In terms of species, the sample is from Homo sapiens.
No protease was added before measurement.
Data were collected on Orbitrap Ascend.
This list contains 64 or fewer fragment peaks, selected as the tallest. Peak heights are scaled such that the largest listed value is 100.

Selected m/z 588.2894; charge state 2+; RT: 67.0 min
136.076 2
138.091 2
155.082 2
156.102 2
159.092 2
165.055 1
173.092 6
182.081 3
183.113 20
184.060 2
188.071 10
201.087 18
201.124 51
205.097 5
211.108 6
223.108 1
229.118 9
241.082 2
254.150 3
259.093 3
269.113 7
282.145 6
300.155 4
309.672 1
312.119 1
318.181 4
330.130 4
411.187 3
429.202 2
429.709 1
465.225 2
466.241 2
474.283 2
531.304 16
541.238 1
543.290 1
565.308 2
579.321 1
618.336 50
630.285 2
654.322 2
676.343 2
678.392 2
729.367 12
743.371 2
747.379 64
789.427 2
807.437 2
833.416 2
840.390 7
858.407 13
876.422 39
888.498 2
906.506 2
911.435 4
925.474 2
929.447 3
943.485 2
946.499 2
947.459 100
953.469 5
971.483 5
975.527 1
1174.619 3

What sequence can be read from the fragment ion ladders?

The precursor ion at m/z 588.2894 carries charge 2+, so its neutral mass is 1174.564 Da.

y series | from C-terminus | start H2O + H+ (19.018):
y1 205.097: +186.079 = W
y2 318.181: +113.084 = L/I
y3 474.283: +156.102 = R
y4 531.304: +57.021 = G
y5 618.336: +87.032 = S
y6 747.379: +129.043 = E
y7 876.422: +129.043 = E
y8 947.459: +71.037 = A
Between the last y ion and the whole peptide (MH+): 228.11 = a gap that may be D + L/I, or E + V, or M + P (this step gives no order)

The b ions, taken from the N-terminus, build up from a proton (1.007):
b2 229.118: +228.111 = a gap that may be D + L/I, or E + V, or M + P (this step gives no order)
b3 300.155: +71.037 = A
b4 429.202: +129.047 = E
b? 971.483: +542.281 = a gap (residues unknown)
Delta mass, final b ion to full peptide (MH+ minus water): 186.08 = W

Combined: (228.111 Da)AEESGRLW. These steps give only the mass of each gap. Any L could be I.

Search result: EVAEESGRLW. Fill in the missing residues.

- EV: calculated 228.111, observed 228.111
Its calculated mass is 1174.562 Da, and the precursor gives 1174.564.

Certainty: high
Labelled peaks:
205.097	y1
318.181	y2
474.283	y3
531.304	y4
618.336	y5
309.672	y5(2+)
747.379	y6
876.422	y7
947.459	y8
229.118	b2
300.155	b3
429.202	b4
971.483	b9
729.367	y6-H2O
929.447	y8-H2O
465.225	y8-H2O(2+)
211.108	b2-H2O
282.145	b3-H2O
411.187	b4-H2O
840.390	b8-H2O
953.469	b9-H2O
201.124	a2
943.485	a9
173.092	AE-CO internal
201.087	AE internal
241.082	EE-H2O internal
259.093	EE internal
312.119	AEE-H2O internal
330.130	AEE internal
159.092	immonium W
Probably co-isolated: EVISQHLVSY [z=2] - y1 182.081, y2 269.113, b7 807.437, y7 833.416, b8 906.506, y8 946.499